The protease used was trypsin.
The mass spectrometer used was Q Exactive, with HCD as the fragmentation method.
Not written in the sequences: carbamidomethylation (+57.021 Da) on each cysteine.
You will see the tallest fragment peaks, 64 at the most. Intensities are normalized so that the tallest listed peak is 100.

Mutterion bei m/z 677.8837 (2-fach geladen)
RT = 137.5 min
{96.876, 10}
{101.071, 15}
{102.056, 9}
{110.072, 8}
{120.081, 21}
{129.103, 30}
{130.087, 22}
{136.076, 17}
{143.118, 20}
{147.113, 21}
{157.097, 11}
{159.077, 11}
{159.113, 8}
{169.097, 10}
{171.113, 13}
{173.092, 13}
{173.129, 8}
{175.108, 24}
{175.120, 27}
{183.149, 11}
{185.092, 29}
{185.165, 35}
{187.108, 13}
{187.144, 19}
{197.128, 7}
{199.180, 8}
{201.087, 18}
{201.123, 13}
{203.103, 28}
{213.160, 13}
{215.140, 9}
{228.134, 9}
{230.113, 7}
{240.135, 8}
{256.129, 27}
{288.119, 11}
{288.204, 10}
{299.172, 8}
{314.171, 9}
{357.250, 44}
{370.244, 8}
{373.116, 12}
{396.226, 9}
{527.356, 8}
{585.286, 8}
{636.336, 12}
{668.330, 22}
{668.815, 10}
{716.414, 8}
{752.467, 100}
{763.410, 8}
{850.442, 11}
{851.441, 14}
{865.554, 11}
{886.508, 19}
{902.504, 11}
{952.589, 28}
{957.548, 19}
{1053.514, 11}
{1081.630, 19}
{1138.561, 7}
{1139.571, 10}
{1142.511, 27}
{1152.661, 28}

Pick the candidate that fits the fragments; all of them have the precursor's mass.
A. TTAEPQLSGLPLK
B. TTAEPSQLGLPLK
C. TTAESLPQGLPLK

Choice C (TTAESLPQGLPLK). b and y ions matched to peaks: 7 for A, 7 for B and 9 for C.

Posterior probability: 99%
Annotation: 752.467 [y7], 357.250 [y3], 129.103 [y1-H2O], 185.092 [b2-H2O], 952.589 [y9], 1152.661 [y11], 203.103 [b2], 256.129 [b3-H2O], 175.108 [a2], 130.087 [y1-NH3], 147.113 [y1], 1081.630 [y10], 101.071 [immonium Q], 865.554 [y8], 288.119 [AES internal], 396.226 [LPQG internal], 102.056 [immonium E], 527.356 [y5], 585.286 [b6-H2O], 299.172 [QGL internal]